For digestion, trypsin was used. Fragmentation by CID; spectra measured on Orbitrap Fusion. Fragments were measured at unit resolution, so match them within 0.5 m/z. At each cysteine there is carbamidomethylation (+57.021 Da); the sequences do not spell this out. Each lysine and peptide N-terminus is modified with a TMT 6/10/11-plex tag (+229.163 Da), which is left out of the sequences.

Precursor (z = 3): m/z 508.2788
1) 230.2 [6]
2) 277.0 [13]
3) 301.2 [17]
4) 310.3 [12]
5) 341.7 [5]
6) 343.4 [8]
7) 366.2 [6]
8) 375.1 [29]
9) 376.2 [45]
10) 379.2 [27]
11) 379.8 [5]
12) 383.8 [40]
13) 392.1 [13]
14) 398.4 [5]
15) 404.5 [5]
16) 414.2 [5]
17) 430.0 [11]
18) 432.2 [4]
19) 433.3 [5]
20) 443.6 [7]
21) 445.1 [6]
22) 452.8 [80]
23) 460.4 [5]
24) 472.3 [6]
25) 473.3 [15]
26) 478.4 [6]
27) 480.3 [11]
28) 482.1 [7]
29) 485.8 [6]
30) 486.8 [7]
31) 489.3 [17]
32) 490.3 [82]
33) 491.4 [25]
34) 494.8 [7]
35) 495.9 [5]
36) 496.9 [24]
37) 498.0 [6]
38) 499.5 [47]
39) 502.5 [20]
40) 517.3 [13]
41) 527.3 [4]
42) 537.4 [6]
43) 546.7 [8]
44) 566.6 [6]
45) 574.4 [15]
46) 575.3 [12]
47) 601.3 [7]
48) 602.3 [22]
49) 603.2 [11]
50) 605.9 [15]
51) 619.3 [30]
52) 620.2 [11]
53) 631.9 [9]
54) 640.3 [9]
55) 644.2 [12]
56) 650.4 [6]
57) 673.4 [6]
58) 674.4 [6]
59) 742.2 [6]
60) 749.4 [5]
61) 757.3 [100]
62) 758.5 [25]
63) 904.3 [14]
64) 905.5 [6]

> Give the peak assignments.
y1 (376.2), y2 (489.3), y4 (757.3), y4(2+) (379.2), y5 (904.3), y5(2+) (452.8), b3 (619.3), b4(2+) (383.8), b7(2+) (574.4), y2-17 (472.3), y3-18 (602.3), b3-18 (601.3), p-18(3+) (502.5), y3-18 isotope (603.2), y4 isotope (758.5), y5 isotope (905.5)

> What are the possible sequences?
EEMFHMLK
Chance of being right: 0.90
Close rivals: n/a

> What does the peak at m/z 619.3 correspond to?
Ion: b3. m/z: 619.3. Corresponds to the first 3 residues (EEM), charge 1+.

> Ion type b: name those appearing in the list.
b3, b4 and b7.